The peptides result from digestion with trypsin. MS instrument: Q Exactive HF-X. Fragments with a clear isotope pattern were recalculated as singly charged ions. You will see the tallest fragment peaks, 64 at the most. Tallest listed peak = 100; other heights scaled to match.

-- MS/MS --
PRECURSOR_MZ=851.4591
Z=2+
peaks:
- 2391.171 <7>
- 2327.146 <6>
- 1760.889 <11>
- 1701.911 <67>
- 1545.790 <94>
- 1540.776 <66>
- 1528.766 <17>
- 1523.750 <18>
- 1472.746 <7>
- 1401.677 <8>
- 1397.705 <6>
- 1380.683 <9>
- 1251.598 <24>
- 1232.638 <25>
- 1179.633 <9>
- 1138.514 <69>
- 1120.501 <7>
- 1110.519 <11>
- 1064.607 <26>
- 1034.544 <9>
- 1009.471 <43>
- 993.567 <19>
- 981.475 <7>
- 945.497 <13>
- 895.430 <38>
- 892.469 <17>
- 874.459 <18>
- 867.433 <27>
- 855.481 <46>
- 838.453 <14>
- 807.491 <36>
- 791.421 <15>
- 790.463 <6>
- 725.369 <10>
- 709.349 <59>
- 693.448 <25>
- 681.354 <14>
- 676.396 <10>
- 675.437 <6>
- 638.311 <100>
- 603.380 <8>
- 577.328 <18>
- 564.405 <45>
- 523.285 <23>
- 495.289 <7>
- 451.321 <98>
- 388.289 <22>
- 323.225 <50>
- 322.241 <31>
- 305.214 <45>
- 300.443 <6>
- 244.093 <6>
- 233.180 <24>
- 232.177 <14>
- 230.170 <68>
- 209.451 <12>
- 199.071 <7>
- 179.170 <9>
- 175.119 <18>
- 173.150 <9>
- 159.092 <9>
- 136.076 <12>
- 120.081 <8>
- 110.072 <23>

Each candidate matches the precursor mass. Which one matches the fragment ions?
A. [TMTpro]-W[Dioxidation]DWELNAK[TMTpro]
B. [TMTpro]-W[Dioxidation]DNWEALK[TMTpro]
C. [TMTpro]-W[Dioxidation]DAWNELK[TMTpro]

C, namely [TMTpro]-W[Dioxidation]DAWNELK[TMTpro].

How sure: probable, 90%
Explained peaks:
m/z 638.311: b2
m/z 451.321: y1
m/z 1138.514: b6
m/z 1701.911: precursor
m/z 709.349: b3
m/z 305.214: cleaved tag
m/z 564.405: y2
m/z 1009.471: b5
m/z 895.430: b4
m/z 807.491: y4
m/z 867.433: a4
m/z 1064.607: y6
m/z 693.448: y3
m/z 1251.598: b7
m/z 523.285: b1
m/z 993.567: y5
m/z 681.354: a3
m/z 1110.519: a6
m/z 159.092: imm(W)
m/z 1179.633: y7
m/z 981.475: a5
m/z 1120.501: b6-H2O
m/z 495.289: a1
m/z 790.463: y4-NH3
m/z 244.093: int. NE
m/z 675.437: y3-H2O